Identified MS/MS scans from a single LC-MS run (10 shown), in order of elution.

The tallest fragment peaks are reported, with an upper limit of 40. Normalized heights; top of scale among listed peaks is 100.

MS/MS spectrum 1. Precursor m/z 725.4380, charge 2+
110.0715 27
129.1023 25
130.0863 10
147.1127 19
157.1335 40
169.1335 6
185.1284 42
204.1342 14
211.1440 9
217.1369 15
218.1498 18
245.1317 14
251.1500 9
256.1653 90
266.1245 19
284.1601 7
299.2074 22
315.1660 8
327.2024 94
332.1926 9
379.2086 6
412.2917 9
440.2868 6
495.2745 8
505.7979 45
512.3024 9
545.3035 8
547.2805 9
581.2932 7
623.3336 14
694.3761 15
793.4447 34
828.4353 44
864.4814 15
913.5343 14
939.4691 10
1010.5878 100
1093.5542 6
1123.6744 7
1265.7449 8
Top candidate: AIAALPPKEELVAK
ID confidence: 99%
Calculated mass: 1448.8603 Da
Explained intensity: 67%
Neutral mass: 1448.861 Da
Order not shown by the fragments: A1-I2, P7-V12
Peak annotations: 1010.5878 y9, 327.2024 b4, 256.1653 b3, 505.7979 y9++, 185.1284 b2, 157.1335 a2, 129.1023 y1-H2O, 299.2074 y3-H2O, 147.1127 y1, 218.1498 y2, 694.3761 internal PPKEEL, 913.5343 y8, 130.0863 y1-NH3, 211.1440 internal LP, 412.2917 y4-H2O, 1265.7449 y12, 1123.6744 y10, 581.2932 internal PPKEE, 440.2868 b5
Further peaks fit a co-eluting peptide: IMIHQPWGGVQGK [z=2] - 204.1342 y2, 245.1317 b2, 332.1926 y3, 495.2745 b4, 545.3035 y6, 623.3336 b5, 828.4353 y8, 1093.5542 y10

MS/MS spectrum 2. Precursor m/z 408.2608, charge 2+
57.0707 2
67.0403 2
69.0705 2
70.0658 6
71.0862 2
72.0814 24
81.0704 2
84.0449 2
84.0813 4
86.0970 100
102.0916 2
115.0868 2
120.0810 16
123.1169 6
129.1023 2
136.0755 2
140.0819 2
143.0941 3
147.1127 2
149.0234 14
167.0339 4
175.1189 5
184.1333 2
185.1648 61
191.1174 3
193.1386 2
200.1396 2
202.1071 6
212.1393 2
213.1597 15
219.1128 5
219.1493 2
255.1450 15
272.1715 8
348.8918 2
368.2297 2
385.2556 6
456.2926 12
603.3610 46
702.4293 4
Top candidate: IVFALPR
ID confidence: 90%
Runners-up: IVFAIPR 5%
Calculated mass: 814.5065 Da
Explained intensity: 82%
Neutral mass: 814.507 Da
Order not shown by the fragments: none
Peak annotations for the first candidate: 86.0970 immonium L/I, 185.1648 a2, 603.3610 y5, 72.0814 immonium V, 120.0810 immonium F, 255.1450 y2-NH3, 213.1597 b2, 456.2926 y4, 272.1715 y2, 385.2556 y3, 70.0658 immonium P, 219.1128 internal FA, 175.1189 y1, 702.4293 y6, 191.1174 internal FA-CO, 368.2297 y3-NH3

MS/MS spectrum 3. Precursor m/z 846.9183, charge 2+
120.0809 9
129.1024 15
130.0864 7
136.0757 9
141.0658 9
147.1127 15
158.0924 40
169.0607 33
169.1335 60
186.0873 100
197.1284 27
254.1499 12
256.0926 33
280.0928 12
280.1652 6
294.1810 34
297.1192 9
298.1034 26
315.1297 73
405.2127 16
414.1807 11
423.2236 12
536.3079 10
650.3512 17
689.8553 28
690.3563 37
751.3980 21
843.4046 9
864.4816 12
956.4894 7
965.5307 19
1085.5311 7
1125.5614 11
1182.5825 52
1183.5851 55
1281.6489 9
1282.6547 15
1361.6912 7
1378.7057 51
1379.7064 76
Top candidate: NAEPVGC[+57.0215]TLTNIEFK
ID confidence: 99%
Calculated mass: 1691.8189 Da
Explained intensity: 90%
Neutral mass: 1691.822 Da
Order not shown by the fragments: N1-A2
Peak annotations: 186.0873 b2, 1379.7064 y12 13C, 315.1297 b3, 169.1335 internal PV-CO, 1183.5851 y10 13C, 1182.5825 y10, 1378.7057 y12, 158.0924 a2, 690.3563 y12++ 13C, 294.1810 y2, 169.0607 b2-NH3, 689.8553 y12++, 197.1284 internal PV, 298.1034 b3-NH3, 751.3980 y6, 965.5307 y8, 650.3512 y5, 405.2127 y3-H2O, 129.1024 y1-H2O, 1282.6547 y11 13C, 147.1127 y1, 254.1499 internal PVG, 423.2236 y3, 864.4816 y7, 414.1807 internal PVGC[+57.0215], 1125.5614 y9, 536.3079 y4, 1281.6489 y11, 120.0809 immonium F, 297.1192 b3-H2O, 130.0864 y1-NH3

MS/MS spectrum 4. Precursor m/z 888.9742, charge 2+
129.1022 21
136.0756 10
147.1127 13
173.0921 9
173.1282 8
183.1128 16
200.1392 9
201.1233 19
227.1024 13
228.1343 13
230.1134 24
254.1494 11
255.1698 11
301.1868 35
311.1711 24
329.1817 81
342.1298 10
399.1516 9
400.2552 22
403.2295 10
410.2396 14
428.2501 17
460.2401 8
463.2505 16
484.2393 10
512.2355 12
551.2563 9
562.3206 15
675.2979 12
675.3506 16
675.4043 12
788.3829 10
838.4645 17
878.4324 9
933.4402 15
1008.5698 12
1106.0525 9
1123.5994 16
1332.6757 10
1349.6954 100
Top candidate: VTAGVPEDGIYIVNTTK
ID confidence: 99%
Calculated mass: 1775.9305 Da
Explained intensity: 86%
Neutral mass: 1775.934 Da
Order not shown by the fragments: V1-T2, A3-G4, P6-E7, G9-I10, N14-T16
Peak annotations: 1349.6954 y12, 329.1817 b4, 301.1868 a4, 230.1134 internal TAG, 311.1711 b4-H2O, 400.2552 a5, 129.1022 y1-H2O, 201.1233 b2, 428.2501 b5, 838.4645 y7, 463.2505 y4, 183.1128 b2-H2O, 1123.5994 y10, 675.3506 y12++, 562.3206 y5, 410.2396 b5-H2O, 147.1127 y1, 227.1024 internal PE, 228.1343 internal AGV, 512.2355 internal PEDGI, 675.4043 y6, 675.2979 internal PEDGIY, 1008.5698 y9, 254.1494 b3-H2O, 136.0756 immonium Y, 342.1298 internal PED, 1332.6757 y12-NH3, 399.1516 internal PEDG, 173.0921 internal TA, 173.1282 a2

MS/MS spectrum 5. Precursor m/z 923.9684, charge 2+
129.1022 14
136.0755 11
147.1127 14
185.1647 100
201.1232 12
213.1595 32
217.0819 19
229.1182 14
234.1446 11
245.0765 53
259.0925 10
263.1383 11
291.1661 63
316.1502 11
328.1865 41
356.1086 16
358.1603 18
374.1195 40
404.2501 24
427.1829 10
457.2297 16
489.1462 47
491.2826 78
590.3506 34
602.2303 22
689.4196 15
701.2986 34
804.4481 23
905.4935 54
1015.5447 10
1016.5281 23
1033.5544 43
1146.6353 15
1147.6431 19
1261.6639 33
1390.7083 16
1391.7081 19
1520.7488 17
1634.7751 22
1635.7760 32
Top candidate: VIDEEDIQTDVVSIGSK
ID confidence: 99%
Calculated mass: 1845.9208 Da
Explained intensity: 93%
Neutral mass: 1845.922 Da
Order not shown by the fragments: V1-I2
Peak annotations: 185.1647 a2, 491.2826 y5, 291.1661 y3, 905.4935 y9, 245.0765 internal DE, 489.1462 internal DEED, 1033.5544 y10, 328.1865 b3, 374.1195 internal DEE, 590.3506 y6, 701.2986 b6, 1261.6639 y12, 1635.7760 y15 13C, 213.1595 b2, 404.2501 y4, 1016.5281 y10-NH3, 804.4481 y8, 1634.7751 y15, 1391.7081 y13 13C, 217.0819 internal TD, 1147.6431 y11 13C, 358.1603 internal IDE, 1390.7083 y13, 457.2297 b4, 356.1086 internal DEE-H2O, 1146.6353 y11, 689.4196 y7, 147.1127 y1, 129.1022 y1-H2O, 229.1182 internal ID, 201.1232 internal SI, 234.1446 y2, 316.1502 internal TDV, 259.0925 internal EE, 1015.5447 y10-H2O

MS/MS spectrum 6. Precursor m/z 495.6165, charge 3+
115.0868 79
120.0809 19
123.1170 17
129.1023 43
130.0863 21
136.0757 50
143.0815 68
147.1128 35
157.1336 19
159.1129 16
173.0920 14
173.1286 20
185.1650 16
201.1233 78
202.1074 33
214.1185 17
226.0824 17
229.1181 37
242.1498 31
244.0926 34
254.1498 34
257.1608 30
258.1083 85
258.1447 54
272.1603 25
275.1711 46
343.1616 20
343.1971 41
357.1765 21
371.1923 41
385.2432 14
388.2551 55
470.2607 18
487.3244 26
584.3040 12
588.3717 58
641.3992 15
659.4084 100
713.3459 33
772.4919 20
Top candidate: AADIVNELATVIQK
ID confidence: 99%
Calculated mass: 1483.8246 Da
Explained intensity: 88%
Neutral mass: 1483.828 Da
Order not shown by the fragments: none
Peak annotations: 659.4084 y6, 258.1083 b3, 115.0868 a2, 201.1233 internal TV, 143.0815 b2, 588.3717 y5, 388.2551 y3, 258.1447 y2-NH3, 275.1711 y2, 129.1023 y1-H2O, 343.1971 a4, 371.1923 b4, 229.1181 internal DI, 147.1128 y1, 244.0926 internal NE, 254.1498 internal ATV-H2O, 713.3459 b7, 242.1498 internal IQ, 257.1608 y2-H2O, 487.3244 y4, 272.1603 internal ATV, 357.1765 internal NEL, 130.0863 y1-NH3, 173.1286 internal TV-CO, 772.4919 y7, 343.1616 internal VNE, 470.2607 b5, 226.0824 internal NE-H2O, 214.1185 internal VN, 641.3992 y6-H2O, 385.2432 internal LATV, 173.0920 internal AT, 584.3040 b6

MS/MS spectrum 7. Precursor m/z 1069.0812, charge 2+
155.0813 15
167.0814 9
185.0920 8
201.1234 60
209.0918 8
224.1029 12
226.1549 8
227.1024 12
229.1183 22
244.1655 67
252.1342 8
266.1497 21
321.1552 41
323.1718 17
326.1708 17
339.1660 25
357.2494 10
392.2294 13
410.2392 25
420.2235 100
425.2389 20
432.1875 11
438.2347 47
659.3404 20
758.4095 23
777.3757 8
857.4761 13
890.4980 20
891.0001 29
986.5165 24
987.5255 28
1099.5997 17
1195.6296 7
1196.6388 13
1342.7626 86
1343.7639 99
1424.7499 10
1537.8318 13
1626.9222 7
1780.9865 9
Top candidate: DIEPGPSVPEVVYAVVEIPK
ID confidence: 90%
Calculated mass: 2136.1354 Da
Explained intensity: 55%
Neutral mass: 2136.148 Da
Order not shown by the fragments: D1-I2, P4-V8, P9-E17, P19-K20
Peak annotations: 1343.7639 y12 13C, 1342.7626 y12, 244.1655 y2, 201.1234 a2, 438.2347 internal PGPSV, 891.0001 y17++ 13C, 339.1660 internal PGPS, 229.1183 b2, 890.4980 y17++, 425.2389 internal VPEV, 659.3404 internal PEVVYA, 326.1708 internal VPE, 357.2494 y3, 226.1549 y2-H2O, 777.3757 b8-H2O, 252.1342 internal PGP

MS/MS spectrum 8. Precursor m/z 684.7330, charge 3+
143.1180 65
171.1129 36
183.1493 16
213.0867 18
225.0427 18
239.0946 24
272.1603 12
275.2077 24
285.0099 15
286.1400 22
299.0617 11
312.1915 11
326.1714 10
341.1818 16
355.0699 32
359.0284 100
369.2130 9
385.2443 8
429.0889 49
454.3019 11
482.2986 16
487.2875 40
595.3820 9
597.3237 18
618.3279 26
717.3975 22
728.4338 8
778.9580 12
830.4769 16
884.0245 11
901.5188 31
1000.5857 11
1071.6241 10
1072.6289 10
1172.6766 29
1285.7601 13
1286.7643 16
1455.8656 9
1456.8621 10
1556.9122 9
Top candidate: AVDPLTGLITAVALVMPDKK
ID confidence: 99%
Calculated mass: 2051.1700 Da
Explained intensity: 67%
Neutral mass: 2051.177 Da
Order not shown by the fragments: A1-V2, P4-L5, G7-L8, P17-D18
Peak annotations: 143.1180 a2, 487.2875 y4, 171.1129 b2, 901.5188 y8, 1172.6766 y11, 618.3279 y5, 275.2077 y2, 286.1400 b3, 717.3975 y6, 597.3237 b6, 213.0867 internal DP, 830.4769 y7, 341.1818 internal PDK, 1286.7643 y12 13C, 482.2986 internal PLTGL, 1285.7601 y12, 778.9580 y15++, 272.1603 internal LTG, 312.1915 internal PLT, 1000.5857 y9, 884.0245 y17++, 326.1714 internal DPL, 1072.6289 y10 13C, 1456.8621 y14 13C, 1071.6241 y10, 1455.8656 y14, 595.3820 internal PLTGLI, 1556.9122 y15, 369.2130 internal PLTG, 385.2443 internal LTGL, 728.4338 y14++

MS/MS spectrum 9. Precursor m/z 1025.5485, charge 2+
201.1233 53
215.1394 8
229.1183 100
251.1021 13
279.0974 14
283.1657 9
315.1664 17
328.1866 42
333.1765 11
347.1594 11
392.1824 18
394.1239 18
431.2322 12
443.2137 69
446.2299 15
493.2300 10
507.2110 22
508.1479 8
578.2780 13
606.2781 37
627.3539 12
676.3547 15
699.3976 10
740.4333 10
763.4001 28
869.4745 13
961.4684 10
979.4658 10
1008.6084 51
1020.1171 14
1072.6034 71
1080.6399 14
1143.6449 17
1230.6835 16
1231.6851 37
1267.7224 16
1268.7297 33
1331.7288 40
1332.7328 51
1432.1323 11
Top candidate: DLVDYITSAPVIAM[+15.9949]VIEGK
ID confidence: 99%
Calculated mass: 2049.0704 Da
Explained intensity: 73%
Neutral mass: 2049.082 Da
Order not shown by the fragments: D1-L2, P10-I12, A13-I16, E17-K19
Peak annotations: 229.1183 b2, 1072.6034 y10, 443.2137 b4, 201.1233 a2, 1332.7328 y13 13C, 1008.6084 y10-CH4SO, 328.1866 b3, 1331.7288 y13, 606.2781 b5, 763.4001 y7, 392.1824 internal DYI, 1143.6449 y11, 315.1664 y3-H2O, 1267.7224 y13-CH4SO, 1230.6835 y12, 279.0974 internal DY, 578.2780 a5, 251.1021 internal DY-CO, 627.3539 internal PVIAM[+15.9949]V, 431.2322 internal VIAM[+15.9949], 333.1765 y3, 493.2300 internal DYIT, 215.1394 internal IT

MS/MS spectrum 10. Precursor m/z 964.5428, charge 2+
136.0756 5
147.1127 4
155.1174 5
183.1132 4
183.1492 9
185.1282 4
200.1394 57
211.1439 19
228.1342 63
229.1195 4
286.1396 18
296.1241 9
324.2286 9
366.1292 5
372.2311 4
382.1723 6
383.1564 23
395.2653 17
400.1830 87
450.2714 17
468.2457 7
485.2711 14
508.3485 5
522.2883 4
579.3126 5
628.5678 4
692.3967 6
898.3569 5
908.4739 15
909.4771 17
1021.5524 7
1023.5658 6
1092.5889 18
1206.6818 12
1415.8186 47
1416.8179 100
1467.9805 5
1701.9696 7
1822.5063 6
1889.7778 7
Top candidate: NLGDIPILALSELEGFVK
ID confidence: 99%
Calculated mass: 1927.0666 Da
Explained intensity: 66%
Neutral mass: 1927.071 Da
Order not shown by the fragments: N1-L2, G3-D4, P6-L8, S11-E12, G15-V17
Peak annotations: 400.1830 b4, 228.1342 b2, 200.1394 a2, 1415.8186 y13, 383.1564 b4-NH3, 211.1439 internal IP, 1092.5889 y10, 286.1396 internal LGD, 395.2653 internal PILA, 450.2714 y4, 908.4739 y8, 324.2286 internal IPI, 183.1492 internal IP-CO, 1021.5524 y9, 692.3967 y6, 382.1723 b4-H2O, 579.3126 y5, 508.3485 internal PILAL, 185.1282 internal LA, 147.1127 y1, 229.1195 internal DI

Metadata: Experimental condition: organism: SEM1b microbial consortium (Ruminiclostridium thermocellum, Coprothermobacter proteolyticus, Methanothermobacter thermautotrophicus and others); material: cells from culture; medium: spruce cellulose medium; time: 13 h. The protein sample was treated with trypsin for digestion. Fragment spectra were generated by HCD and measured on Q Exactive.